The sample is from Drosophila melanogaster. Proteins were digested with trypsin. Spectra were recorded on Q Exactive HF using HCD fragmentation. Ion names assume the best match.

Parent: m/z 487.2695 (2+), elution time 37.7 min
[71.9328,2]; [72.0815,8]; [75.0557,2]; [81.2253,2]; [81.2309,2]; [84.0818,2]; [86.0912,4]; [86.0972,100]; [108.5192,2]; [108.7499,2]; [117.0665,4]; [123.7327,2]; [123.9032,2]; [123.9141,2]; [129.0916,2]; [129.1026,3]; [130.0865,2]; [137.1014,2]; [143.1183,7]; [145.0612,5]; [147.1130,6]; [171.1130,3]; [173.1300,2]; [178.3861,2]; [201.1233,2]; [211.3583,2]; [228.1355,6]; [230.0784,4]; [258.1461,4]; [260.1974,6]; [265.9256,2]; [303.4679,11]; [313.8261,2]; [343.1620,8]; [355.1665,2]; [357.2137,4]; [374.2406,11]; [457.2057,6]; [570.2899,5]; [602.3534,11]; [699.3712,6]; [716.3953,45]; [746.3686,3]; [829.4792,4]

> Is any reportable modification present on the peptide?
The answer is no.

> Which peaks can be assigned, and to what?
147.1130 → y1+ +K
260.1974 → y2+ +L
374.2406 → y3+ +N
602.3534 → y5+ +DI
716.3953 → y6+ +N
829.4792 → y7+ +I
145.0612 → b2+ +SG
258.1461 → b3+ +I
129.1026 → y1-H2O+
130.0865 → y1-NH3+
357.2137 → y3-NH3+
699.3712 → y6-NH3+
117.0665 → a2+
143.1183 → GI-CO internal
171.1130 → GI internal
228.1355 → IN internal
230.0784 → ND internal
343.1620 → IND internal
457.2057 → NDIN internal
84.0818 → K-NH3 immonium
86.0972 → L/I immonium

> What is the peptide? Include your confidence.
SGINDINLK (confidence 0.99)

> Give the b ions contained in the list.
b2 and b3.

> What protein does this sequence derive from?
RH31687p (CG11882, Q8IGF4), residues 125 to 133 (shared; other genes: 1).

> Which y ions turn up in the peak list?
y1, y2, y3, y5, y6 and y7.